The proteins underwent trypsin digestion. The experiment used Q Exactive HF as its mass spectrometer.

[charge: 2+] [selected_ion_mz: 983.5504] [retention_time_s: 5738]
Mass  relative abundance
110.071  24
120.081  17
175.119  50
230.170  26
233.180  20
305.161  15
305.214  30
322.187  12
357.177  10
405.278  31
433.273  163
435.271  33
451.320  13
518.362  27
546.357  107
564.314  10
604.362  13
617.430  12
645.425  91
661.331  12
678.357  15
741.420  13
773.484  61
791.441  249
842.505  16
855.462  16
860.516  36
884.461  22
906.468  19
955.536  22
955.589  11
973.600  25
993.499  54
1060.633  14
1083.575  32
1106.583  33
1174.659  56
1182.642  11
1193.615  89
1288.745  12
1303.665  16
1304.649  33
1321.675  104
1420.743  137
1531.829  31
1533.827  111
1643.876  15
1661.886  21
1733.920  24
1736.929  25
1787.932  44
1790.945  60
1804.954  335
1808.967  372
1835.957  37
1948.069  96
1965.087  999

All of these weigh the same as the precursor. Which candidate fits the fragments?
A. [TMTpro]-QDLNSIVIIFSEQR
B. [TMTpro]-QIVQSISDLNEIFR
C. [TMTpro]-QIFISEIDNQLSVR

Answer: B ([TMTpro]-QIVQSISDLNEIFR).

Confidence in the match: confident, 99%
Ion assignments:
- y1, 175.119
- y2, 322.187
- y3, 435.271
- y4, 564.314
- y5, 678.357
- y6, 791.441
- y7, 906.468
- y8, 993.499
- y9, 1106.583
- y10, 1193.615
- y11, 1321.675
- y12, 1420.743
- y13, 1533.827
- b1, 433.273
- b2, 546.357
- b3, 645.425
- b4, 773.484
- b5, 860.516
- b6, 973.600
- b7, 1060.633
- b9, 1288.745
- b11, 1531.829
- y2-NH3, 305.161
- y11-H2O, 1303.665
- y11-NH3, 1304.649
- b5-H2O, 842.505
- b6-H2O, 955.589
- a1, 405.278
- a2, 518.362
- a3, 617.430
- int(LNE), 357.177
- imm. F, 120.081
- cleaved tag, 305.214